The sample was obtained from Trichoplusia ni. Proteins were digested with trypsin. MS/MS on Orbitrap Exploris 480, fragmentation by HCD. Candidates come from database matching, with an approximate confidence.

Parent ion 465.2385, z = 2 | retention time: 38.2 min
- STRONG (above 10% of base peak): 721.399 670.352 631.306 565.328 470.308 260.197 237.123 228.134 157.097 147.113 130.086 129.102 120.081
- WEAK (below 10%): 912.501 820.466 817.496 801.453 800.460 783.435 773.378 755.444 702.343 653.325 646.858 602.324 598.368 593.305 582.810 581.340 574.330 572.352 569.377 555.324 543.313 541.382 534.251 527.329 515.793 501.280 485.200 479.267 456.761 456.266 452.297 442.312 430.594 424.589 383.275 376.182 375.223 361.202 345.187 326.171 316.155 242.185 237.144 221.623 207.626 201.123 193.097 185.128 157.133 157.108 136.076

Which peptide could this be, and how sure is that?
* [Carbamyl]-LAAPSANDK - 0.85
* something else - 0.15

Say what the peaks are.
mz,ion
147.113,y1
376.182,y3
534.251,y5
631.306,y6
316.155,y6++
702.343,y7
773.378,y8
157.097,b1
228.134,b2
130.086,y1-NH3
129.102,a1
485.200,PSAND internal